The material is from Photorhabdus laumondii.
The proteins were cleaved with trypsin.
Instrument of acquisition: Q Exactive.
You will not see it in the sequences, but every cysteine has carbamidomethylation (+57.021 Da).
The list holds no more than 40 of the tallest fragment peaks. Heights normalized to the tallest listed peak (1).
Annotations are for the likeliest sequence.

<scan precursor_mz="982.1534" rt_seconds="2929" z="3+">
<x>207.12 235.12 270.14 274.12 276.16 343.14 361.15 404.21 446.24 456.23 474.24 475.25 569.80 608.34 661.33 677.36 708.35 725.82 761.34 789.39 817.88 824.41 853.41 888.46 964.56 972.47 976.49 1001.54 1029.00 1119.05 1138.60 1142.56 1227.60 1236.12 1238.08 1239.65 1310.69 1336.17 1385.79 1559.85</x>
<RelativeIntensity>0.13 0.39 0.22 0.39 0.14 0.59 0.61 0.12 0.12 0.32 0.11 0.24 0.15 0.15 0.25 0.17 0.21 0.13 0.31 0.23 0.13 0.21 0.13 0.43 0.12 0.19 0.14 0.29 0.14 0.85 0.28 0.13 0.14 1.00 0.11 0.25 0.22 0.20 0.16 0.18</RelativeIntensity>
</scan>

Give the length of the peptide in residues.
It contains 25 residues.

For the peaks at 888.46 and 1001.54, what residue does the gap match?
Peak-to-peak difference 113.08; matches leucine or isoleucine (L/I), residue mass 113.08.

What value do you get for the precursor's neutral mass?
Take the m/z, subtract 1.00728, multiply what remains by 3, and you get 2943.438 Da.

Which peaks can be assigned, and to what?
207.12 [PH-CO internal], 235.12 [PH internal], 274.12 [b2], 276.16 [y2], 343.14 [b3-H2O], 361.15 [b3], 404.21 [y3], 446.24 [a4], 456.23 [b4-H2O], 474.24 [b4], 475.25 [y4], 569.80 [y9²⁺], 661.33 [y5], 708.35 [b6], 725.82 [b12²⁺], 761.34 [b13²⁺], 789.39 [y6], 817.88 [b14²⁺], 853.41 [b15²⁺], 888.46 [y7], 976.49 [precursor-NH3³⁺], 1001.54 [y8], 1029.00 [b18²⁺], 1119.05 [y19²⁺], 1138.60 [y9], 1142.56 [b20²⁺], 1227.60 [y21-NH3²⁺], 1236.12 [y21²⁺], 1239.65 [y10], 1310.69 [y11], 1336.17 [y23²⁺]

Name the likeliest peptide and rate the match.
ICSIPHPSYHEEALATHIVQWAQEK
Chance of being right: 0.99
Could also be: none

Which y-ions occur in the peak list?
y2, y3, y4, y5, y6, y7, y8, y9, y10, y11, y19, y21 and y23.

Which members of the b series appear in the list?
b2, b3, b4, b6, b12, b13, b14, b15, b18 and b20.

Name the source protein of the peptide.
Cytosol non-specific dipeptidase (pepD, A0A6L9JLP9), residues 19 to 43.

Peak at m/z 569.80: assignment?
m/z: 569.80 | Ion: y9²⁺ | Description: the last 9 residues (HIVQWAQEK), charge 2+